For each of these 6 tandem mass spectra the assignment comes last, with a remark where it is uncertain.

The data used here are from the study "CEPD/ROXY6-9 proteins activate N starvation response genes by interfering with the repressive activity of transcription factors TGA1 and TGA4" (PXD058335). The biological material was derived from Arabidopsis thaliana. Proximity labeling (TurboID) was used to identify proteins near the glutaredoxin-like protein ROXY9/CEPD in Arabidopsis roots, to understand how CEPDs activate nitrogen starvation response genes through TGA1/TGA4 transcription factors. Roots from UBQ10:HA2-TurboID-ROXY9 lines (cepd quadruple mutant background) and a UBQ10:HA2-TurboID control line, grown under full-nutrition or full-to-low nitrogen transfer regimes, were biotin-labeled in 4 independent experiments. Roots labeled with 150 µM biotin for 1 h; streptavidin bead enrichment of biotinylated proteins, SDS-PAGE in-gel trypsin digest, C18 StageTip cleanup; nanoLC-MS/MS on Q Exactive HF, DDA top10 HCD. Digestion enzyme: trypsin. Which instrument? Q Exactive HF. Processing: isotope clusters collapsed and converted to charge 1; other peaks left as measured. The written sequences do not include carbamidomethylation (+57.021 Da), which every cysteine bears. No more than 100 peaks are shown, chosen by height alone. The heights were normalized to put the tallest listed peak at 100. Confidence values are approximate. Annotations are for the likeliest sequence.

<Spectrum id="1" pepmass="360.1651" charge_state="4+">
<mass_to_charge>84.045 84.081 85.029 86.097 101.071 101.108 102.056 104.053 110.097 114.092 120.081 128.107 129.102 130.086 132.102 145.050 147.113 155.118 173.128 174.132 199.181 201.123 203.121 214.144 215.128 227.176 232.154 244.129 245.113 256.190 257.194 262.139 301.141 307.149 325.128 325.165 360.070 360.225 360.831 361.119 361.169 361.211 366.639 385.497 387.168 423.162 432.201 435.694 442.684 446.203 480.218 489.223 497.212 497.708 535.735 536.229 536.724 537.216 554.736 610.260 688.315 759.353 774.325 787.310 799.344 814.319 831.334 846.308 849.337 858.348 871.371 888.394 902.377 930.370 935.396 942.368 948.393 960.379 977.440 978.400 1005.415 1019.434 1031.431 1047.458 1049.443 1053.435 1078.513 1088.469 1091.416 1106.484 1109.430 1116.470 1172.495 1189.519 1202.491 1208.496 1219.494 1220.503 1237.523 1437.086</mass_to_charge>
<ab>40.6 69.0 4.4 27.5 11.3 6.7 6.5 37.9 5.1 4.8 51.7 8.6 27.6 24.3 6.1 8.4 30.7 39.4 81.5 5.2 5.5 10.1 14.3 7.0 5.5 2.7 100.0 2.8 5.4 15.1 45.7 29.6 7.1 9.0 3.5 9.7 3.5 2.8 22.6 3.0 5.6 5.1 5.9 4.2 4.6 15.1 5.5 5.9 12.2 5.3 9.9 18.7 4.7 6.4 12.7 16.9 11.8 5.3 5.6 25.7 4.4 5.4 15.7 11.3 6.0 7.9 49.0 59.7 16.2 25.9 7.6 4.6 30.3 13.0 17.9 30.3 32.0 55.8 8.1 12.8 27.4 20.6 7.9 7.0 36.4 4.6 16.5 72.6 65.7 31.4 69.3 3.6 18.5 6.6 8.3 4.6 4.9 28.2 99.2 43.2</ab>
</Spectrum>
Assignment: unassigned

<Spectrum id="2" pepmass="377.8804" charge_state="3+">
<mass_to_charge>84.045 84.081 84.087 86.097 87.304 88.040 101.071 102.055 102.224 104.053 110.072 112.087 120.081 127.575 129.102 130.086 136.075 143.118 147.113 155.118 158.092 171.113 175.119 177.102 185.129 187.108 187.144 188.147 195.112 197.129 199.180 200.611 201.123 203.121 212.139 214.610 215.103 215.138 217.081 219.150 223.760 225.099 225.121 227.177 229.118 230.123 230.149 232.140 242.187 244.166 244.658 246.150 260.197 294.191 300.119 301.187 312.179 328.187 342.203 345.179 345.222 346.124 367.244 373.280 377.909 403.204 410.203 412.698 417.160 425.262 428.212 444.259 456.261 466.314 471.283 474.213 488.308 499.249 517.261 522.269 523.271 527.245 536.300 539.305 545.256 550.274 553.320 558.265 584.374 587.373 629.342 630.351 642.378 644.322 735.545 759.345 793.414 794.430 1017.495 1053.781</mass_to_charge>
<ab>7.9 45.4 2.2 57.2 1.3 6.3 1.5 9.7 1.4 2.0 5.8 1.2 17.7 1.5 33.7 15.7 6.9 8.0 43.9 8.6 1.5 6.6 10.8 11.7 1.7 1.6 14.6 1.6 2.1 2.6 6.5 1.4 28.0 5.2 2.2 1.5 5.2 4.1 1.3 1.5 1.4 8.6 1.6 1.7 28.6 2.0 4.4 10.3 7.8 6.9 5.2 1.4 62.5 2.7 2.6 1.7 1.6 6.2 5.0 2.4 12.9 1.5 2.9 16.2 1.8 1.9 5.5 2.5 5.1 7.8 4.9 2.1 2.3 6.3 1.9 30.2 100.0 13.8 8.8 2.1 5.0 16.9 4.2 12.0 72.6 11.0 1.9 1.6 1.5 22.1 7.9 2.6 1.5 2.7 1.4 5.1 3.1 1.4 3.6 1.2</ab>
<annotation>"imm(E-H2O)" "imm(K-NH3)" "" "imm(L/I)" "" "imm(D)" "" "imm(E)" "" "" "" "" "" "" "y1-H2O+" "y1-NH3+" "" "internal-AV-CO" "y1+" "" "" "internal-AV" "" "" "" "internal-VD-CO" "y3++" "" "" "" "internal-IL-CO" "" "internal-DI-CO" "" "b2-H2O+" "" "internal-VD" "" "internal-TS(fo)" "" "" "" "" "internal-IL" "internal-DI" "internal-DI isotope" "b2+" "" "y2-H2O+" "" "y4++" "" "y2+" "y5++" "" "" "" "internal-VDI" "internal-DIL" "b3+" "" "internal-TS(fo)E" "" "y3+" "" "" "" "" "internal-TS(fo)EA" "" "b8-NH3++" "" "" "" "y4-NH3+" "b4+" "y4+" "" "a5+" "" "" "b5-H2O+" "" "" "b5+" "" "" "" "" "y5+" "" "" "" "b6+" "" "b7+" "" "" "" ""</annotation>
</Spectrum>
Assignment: KTS(fo)EAVDILK
Confidence: probable
Other possibilities: none
Mods: formylation on S3
Intensity explained: 74%

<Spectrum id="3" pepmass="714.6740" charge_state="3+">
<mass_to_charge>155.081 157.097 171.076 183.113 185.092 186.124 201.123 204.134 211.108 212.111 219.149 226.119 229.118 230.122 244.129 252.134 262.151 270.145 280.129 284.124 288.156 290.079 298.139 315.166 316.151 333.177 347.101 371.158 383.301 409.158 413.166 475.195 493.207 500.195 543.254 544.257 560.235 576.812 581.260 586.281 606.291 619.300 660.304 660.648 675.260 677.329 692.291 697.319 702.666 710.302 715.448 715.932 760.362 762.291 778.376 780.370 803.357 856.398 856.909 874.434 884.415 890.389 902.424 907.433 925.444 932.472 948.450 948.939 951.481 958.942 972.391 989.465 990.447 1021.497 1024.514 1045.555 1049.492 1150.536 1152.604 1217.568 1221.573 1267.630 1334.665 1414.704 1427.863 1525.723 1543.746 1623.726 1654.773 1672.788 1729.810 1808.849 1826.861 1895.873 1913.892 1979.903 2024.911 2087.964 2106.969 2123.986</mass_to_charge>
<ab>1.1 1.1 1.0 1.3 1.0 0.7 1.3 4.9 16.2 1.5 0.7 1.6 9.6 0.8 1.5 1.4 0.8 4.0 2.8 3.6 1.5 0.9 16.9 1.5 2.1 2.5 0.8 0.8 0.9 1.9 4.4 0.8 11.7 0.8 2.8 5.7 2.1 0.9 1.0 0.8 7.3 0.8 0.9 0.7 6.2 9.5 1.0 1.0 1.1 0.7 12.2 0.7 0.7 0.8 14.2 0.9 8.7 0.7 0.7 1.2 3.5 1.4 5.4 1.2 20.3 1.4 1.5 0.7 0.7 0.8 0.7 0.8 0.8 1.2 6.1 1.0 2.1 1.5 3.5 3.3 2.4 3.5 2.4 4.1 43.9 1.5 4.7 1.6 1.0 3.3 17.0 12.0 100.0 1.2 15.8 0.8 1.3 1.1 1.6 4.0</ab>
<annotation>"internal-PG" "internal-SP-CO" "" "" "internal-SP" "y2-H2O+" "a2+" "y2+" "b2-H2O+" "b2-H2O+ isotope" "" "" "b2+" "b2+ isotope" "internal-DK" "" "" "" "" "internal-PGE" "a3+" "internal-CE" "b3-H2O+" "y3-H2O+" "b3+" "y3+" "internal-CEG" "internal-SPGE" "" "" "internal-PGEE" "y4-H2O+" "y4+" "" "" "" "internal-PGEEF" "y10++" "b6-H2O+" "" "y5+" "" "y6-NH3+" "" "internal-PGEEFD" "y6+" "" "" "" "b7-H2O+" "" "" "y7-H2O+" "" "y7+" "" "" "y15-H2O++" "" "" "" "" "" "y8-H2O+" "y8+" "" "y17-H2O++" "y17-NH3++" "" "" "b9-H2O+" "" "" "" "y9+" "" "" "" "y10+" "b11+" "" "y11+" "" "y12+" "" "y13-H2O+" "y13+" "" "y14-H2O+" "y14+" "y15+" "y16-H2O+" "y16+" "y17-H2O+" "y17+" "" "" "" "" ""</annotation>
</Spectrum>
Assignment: (fo)-VTSPGEEFDKVFTAICEGK
Confidence: uncertain
Other possibilities: VT(fo)SPGEEFDKVFTAICEGK - outside chance; VTS(fo)PGEEFDKVFTAICEGK - outside chance
The doubt is over which residue is modified.

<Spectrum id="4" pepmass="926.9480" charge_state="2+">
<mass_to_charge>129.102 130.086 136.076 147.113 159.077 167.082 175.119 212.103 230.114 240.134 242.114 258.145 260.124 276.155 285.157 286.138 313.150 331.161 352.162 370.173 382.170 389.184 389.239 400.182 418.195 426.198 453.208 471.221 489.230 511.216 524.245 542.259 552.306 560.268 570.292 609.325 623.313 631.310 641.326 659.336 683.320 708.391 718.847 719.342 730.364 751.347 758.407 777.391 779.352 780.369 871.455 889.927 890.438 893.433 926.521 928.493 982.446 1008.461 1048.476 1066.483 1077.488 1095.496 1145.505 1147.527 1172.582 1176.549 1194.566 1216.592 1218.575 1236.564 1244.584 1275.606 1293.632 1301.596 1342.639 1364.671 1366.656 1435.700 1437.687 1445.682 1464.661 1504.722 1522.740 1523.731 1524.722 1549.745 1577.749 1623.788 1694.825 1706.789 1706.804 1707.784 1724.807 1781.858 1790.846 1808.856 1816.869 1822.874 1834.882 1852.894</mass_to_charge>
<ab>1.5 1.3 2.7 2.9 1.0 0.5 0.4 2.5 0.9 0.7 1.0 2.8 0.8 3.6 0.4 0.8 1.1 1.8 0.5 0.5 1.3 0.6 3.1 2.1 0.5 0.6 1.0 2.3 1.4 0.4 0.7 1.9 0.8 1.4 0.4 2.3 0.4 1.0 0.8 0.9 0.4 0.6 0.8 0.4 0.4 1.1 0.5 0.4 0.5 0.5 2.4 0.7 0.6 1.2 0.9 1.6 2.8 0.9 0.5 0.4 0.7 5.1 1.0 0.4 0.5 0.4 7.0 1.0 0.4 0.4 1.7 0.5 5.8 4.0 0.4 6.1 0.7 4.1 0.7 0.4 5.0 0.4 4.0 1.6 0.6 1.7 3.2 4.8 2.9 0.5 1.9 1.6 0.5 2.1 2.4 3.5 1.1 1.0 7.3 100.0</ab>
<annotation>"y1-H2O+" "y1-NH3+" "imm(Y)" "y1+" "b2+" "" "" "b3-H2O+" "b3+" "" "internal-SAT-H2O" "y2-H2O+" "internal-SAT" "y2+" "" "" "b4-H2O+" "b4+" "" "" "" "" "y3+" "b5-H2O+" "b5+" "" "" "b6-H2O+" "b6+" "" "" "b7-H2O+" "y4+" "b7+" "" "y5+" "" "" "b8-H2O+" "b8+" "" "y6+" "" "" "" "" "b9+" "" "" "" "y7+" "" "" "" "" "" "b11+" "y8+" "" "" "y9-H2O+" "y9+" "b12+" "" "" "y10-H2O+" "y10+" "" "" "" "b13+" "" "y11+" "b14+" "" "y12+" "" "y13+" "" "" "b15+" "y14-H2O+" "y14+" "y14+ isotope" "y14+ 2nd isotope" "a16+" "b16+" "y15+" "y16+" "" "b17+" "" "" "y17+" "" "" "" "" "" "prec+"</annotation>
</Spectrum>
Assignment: ASATSAAVVSDYVGYLEK plus a sodium ion in place of a proton (+21.982 Da), site not determined
Confidence: probable
Other possibilities: none

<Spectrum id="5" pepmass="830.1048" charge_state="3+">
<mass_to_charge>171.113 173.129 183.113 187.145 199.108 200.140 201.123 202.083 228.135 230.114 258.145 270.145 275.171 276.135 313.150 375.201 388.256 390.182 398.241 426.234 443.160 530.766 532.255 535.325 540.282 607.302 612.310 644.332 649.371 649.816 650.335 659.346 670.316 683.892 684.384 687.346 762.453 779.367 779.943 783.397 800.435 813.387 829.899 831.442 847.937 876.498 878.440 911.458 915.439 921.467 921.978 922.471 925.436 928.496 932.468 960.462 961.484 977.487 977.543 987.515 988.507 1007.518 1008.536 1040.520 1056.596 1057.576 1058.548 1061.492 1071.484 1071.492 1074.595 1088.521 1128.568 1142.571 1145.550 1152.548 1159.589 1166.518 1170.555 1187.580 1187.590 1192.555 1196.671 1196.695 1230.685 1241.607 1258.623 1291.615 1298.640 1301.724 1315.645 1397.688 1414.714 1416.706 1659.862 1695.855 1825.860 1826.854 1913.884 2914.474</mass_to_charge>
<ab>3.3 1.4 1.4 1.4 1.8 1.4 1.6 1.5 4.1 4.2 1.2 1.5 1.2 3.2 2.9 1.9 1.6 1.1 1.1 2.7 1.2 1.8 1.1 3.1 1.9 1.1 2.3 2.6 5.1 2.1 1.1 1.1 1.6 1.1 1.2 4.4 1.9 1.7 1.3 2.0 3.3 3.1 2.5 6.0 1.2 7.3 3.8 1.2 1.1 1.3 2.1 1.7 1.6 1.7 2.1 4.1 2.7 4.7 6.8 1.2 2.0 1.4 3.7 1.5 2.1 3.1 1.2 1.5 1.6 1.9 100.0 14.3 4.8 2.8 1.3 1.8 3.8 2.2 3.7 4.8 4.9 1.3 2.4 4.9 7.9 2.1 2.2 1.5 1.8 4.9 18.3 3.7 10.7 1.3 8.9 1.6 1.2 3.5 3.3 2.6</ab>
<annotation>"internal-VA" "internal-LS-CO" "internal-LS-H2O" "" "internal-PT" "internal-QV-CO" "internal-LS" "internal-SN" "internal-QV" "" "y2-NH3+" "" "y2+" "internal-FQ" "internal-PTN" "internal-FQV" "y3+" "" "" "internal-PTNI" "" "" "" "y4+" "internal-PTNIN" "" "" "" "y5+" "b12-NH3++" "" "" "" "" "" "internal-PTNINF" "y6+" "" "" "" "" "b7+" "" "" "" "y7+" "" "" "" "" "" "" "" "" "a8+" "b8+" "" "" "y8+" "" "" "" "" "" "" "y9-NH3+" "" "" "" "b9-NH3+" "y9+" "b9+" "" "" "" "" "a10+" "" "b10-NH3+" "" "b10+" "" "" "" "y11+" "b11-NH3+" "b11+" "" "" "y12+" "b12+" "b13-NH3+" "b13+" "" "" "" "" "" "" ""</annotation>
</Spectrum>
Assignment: LKD(-h2o)CLSNFQVAGVPTNINFLQK
Confidence: probable
Other possibilities: none
Mods: dehydration on D3
Intensity explained: 66%

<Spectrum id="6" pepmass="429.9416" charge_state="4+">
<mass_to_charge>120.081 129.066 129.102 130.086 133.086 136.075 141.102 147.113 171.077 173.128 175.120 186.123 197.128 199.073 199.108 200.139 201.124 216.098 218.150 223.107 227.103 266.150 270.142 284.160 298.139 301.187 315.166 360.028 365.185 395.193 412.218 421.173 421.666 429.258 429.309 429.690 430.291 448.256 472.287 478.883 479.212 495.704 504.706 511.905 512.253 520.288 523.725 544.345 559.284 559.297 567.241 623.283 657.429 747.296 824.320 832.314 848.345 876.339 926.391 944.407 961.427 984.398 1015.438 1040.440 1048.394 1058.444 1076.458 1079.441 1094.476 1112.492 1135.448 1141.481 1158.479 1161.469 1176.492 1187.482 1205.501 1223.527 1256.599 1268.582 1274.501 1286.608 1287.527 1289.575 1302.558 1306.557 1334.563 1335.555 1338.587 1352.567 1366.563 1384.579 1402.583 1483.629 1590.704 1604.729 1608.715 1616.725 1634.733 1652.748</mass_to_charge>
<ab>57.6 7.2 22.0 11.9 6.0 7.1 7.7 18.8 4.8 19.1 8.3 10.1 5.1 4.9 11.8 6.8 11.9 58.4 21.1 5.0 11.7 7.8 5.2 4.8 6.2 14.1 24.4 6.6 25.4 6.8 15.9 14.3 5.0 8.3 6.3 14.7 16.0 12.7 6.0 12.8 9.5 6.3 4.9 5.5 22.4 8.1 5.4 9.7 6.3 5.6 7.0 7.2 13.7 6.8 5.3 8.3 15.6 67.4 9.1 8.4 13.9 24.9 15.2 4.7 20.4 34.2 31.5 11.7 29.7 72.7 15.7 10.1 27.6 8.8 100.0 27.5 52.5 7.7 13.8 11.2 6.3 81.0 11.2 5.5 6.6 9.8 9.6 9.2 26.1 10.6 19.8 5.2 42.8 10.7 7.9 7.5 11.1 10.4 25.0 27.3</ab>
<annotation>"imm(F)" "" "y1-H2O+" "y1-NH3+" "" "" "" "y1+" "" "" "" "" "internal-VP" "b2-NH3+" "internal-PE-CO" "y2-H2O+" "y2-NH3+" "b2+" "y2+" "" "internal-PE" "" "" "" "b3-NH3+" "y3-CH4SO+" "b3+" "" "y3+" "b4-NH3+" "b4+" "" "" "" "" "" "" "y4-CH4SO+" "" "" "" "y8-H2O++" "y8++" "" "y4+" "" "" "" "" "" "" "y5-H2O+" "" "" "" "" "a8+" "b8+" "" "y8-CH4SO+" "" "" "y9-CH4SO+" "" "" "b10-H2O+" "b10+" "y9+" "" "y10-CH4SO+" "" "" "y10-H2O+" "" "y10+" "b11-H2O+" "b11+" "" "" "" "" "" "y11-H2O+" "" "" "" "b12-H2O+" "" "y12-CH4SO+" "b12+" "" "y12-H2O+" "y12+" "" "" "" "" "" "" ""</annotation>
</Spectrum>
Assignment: TNVPEPAELSEFM(ox)AK with a calcium ion in place of two protons (+37.947 Da); the site is not settled
Confidence: probable
Other possibilities: none